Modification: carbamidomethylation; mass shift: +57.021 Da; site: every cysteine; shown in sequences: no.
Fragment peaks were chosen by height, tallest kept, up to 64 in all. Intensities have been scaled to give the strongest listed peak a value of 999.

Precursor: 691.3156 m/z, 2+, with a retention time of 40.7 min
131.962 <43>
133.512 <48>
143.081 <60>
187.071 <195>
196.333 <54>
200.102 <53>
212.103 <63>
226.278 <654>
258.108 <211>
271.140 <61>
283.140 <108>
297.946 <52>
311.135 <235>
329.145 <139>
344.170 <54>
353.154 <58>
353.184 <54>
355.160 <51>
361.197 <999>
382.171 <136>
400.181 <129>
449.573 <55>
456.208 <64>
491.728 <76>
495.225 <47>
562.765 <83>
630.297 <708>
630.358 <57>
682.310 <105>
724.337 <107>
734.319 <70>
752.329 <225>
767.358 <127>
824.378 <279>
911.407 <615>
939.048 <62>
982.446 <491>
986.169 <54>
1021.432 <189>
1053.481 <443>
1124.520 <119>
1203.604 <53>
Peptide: EGAAAASGHPGDWR
Conf.: firm
Mods: none; Elemental formula: C58H84N20O20; Backbone bonds with an ion: 9 of 13; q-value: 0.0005; From protein: Uncharacterized protein (CHLRE_08g358548v5, A0A2K3DG75); Residues: 68-81; Organism: Chlamydomonas reinhardtii; Measured neutral mass: 1380.617 Da; Peptide ends: one end was not made by the enzyme
Explained peaks: 361.197 -> y2; 630.297 -> y5; 767.358 -> y6; 824.378 -> y7; 911.407 -> y8; 456.208 -> y8 2+; 982.446 -> y9; 491.728 -> y9 2+; 1053.481 -> y10; 1124.520 -> y11; 562.765 -> y11 2+; 187.071 -> b2; 258.108 -> b3; 329.145 -> b4; 400.181 -> b5; 752.329 -> b9; 1021.432 -> b12; 344.170 -> y2-NH3; 311.135 -> b4-H2O; 382.171 -> b5-H2O; 734.319 -> b9-H2O; 724.337 -> a9; 682.310 -> p-H2O 2+; 143.081 -> AA internal; 200.102 -> GAA internal; 271.140 -> GAAA internal; 353.154 -> ASGH internal

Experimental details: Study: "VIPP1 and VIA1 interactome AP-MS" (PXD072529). Species in the dataset: Synechocystis sp. PCC 6803 and Chlamydomonas reinhardtii. The sample: extract: co-immunoprecipitation eluate, in-gel trypsin digest. The digesting enzyme was trypsin. Tandem mass spectra were obtained by HCD.